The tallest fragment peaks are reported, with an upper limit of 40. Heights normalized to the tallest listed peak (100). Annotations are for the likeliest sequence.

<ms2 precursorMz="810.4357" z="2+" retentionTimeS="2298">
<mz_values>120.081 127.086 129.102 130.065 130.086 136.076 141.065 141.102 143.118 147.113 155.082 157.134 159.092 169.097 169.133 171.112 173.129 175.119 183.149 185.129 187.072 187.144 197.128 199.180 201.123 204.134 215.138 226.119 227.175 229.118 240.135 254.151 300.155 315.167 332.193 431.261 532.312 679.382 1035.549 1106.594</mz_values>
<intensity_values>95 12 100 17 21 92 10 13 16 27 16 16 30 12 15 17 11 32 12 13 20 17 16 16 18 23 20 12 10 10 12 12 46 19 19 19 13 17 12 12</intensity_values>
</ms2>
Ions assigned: 147.113 [y1], 204.134 [y2], 332.193 [y3], 431.261 [y4], 532.312 [y5], 679.382 [y6], 1035.549 [y10], 1106.594 [y11], 187.072 [b2], 300.155 [b3], 129.102 [y1-H2O], 130.086 [y1-NH3], 315.167 [y3-NH3], 120.081 [imm. F]
Best hit: ADLLTAN(deam)GAIFTVQGK
Chance of being right: 95%
PTMs: deamidation on N7
Share of listed intensity explained: 48%
Cleavages seen: 10 of 15
Precursor neutral mass: 1618.857 Da
Residues whose order the peaks leave open: A1-D2, L4-T5, N7-I10

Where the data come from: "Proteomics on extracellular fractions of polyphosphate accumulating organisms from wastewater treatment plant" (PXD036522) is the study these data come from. Digested with trypsin. Acquisition details: instrument Q Exactive, fragmentation HCD.